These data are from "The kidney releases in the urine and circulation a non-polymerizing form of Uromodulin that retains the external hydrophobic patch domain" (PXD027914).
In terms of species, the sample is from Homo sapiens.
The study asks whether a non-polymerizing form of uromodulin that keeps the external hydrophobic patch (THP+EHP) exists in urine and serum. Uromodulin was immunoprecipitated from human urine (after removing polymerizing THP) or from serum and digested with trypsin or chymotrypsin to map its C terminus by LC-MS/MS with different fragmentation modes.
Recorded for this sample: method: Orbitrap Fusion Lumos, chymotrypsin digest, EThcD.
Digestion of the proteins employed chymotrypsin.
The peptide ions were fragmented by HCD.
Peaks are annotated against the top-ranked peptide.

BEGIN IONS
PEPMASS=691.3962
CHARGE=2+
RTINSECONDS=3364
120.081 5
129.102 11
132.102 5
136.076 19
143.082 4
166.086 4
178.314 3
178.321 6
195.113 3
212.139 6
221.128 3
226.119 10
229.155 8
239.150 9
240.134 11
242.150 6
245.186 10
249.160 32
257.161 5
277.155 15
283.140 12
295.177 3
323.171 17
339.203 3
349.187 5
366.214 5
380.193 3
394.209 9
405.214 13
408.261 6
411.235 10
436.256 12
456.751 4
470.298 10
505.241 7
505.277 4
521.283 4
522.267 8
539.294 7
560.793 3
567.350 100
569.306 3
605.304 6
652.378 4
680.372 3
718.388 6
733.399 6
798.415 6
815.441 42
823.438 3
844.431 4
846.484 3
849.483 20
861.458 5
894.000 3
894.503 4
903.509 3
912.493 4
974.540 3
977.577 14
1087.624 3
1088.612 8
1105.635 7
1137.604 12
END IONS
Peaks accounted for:
132.102: y1 +L
245.186: y2 +L
470.298: y4 +PQ
567.350: y5 +P
849.483: y8 +PGQ
977.577: y9 +K
1105.635: y10 +Q
277.155: b2 +YL
405.214: b3 +Q
815.441: b7
912.493: b8 +P
456.751: b8++
505.277: b9++ +P
1137.604: b10 +Q
569.306: b10++
1088.612: y10-NH3
798.415: b7-NH3
560.793: b10-NH3++
249.160: a2
195.113: int(PP)
226.119: int(QP)
242.150: int(LQ)
257.161: int(QK)
283.140: int(PGQ)
323.171: int(QPP)
339.203: int(PQL)
380.193: int(PGQP)
411.235: int(QKPG)
436.256: int(PPQL)
605.304: int(PGQPPQ)
136.076: imm. Y
ID: YLQKPGQPPQLL, probability 0.99
Chemical formula: C65H104N16O17 | Precursor mass error: +0.9 ppm | Share of listed intensity explained: 71% | Bond coverage: 8 of 11 | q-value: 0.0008 | Precursor neutral mass: 1380.778 Da | Order taken from the database: Y1-L2, P5-Q7